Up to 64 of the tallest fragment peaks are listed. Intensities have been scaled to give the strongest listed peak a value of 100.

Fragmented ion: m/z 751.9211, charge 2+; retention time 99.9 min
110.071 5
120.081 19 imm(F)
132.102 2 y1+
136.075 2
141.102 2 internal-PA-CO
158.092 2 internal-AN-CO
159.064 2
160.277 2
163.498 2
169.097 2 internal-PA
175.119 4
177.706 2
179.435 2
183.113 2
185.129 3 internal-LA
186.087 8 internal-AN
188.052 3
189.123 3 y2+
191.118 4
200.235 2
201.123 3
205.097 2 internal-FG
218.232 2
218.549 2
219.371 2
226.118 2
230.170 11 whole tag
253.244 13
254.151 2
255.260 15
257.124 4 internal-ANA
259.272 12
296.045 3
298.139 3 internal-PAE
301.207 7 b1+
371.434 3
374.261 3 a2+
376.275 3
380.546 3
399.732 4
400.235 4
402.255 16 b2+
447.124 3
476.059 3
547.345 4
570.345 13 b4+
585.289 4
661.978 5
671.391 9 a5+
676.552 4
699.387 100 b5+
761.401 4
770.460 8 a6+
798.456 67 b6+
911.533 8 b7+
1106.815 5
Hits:
1) [TMT6plex]-ATPAEVLANAFGL, firm, 99%
Mods: a TMT 6/10/11-plex tag on the N-terminus; Formula: C66[13C]4H112N15[15N]O20; Calculated mass: 1501.8343 Da; Intensity explained: 68%; Bond coverage: 8 of 12; Neutral mass: 1501.828 Da; Order not shown by the fragments: P3-A4, A8-F11

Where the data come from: Sample: Lathyrus oleraceus subsp. oleraceus. Conditions of this sample: material: seed protein isolate. Digestion of the proteins employed trypsin. Recorded on Q Exactive.